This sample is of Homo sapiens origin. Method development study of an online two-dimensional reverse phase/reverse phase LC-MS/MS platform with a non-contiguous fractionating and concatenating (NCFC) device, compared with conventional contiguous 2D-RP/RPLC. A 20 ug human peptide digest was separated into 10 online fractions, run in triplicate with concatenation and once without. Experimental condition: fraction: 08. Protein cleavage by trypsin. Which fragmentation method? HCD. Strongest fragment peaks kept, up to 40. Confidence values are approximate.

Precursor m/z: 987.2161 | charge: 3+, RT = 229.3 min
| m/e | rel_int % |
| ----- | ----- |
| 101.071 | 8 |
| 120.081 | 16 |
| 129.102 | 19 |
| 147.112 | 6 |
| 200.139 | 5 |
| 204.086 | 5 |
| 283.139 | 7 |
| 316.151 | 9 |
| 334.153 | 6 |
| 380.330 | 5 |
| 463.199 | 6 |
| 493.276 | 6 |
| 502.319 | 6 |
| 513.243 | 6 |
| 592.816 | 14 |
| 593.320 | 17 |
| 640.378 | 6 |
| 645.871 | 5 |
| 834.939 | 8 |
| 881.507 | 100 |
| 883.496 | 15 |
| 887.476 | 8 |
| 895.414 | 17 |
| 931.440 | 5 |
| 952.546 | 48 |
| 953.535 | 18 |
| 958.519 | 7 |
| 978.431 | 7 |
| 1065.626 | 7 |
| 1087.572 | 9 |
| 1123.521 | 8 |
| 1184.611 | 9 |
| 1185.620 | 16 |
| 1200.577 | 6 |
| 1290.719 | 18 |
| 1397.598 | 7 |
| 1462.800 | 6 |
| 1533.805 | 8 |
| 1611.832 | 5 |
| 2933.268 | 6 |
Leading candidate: FVAKPC(cam)AIALNIQANGPQIAPPNAILEK via the M+1 peak, 85%
Modifications: carbamidomethylation on C6
Chemical formula: C134H220N36O37S
Bonds covered: 10 of 27
Protein: Ceramide synthase 6 (CERS6, Q6ZMG9)
Precursor neutral mass: 2958.626 Da (M+1 peak)
Residues the ladder does not order: F1-I8, L10-N11, I12-N15, P17-Q18, P21-A24, I25-E27
Interpreted peaks:
147.11 → y(1)
502.32 → y(4)
881.51 → y(8)
952.55 → y(9)
1065.63 → y(10)
1290.72 → y(12)
645.87 → y(12)++
887.48 → b(8)
958.52 → b(9)
1185.62 → b(11)
593.32 → b(11)++
1611.83 → b(15)
834.94 → b(16)++
129.10 → y(1)-H2O
1184.61 → b(23)-H2O++
200.14 → internal AK
283.14 → internal GPQ
493.28 → internal PPNAI
513.24 → internal PC(cam)AIA
101.07 → imm Q
120.08 → imm F